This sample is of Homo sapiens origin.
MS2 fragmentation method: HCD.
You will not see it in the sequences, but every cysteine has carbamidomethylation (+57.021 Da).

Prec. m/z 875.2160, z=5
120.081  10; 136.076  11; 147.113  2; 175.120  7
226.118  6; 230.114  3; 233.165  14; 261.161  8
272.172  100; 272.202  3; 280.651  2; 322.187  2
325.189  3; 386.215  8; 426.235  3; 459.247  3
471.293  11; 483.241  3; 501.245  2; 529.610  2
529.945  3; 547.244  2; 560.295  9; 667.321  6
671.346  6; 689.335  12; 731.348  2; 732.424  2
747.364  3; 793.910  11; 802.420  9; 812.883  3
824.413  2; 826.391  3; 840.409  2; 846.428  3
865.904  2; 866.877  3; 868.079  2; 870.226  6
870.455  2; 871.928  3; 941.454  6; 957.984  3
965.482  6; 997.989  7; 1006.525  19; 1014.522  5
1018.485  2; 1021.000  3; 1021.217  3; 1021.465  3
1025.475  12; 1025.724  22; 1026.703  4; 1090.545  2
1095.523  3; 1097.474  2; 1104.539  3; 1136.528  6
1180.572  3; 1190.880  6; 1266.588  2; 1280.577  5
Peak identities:
m/z 120.081: Imm-F
m/z 136.076: Imm-Y
m/z 175.120: y1
m/z 280.651: y4^2+
m/z 322.187: y2
m/z 459.247: y3
m/z 483.241: y7^2+
m/z 560.295: y4
m/z 689.335: y5
m/z 802.420: y6
m/z 840.409: y13^2+
m/z 965.482: y7
m/z 1018.485: y16-NH3^2+
m/z 1136.528: b28^3+
m/z 1190.880: b29^3+
m/z 1266.588: y10
First choice: [Acetyl]-CIAAENCIGIRDFALHYCLHHVHYLATEYLETHFR (0.90)
Modifications: acetylation on the N-terminus
Elemental formula: C196H287N55O54S3
Precursor error: -2.9 ppm
Cleavages seen: 9 of 34
Protein match: Gigaxonin (GAN, Q9H2C0)
Residues: 128-162
Protein's organism: Homo sapiens
Neutral mass: 4371.044 Da
Residues whose order the peaks leave open: C1-V22, H23-L25, A26-E28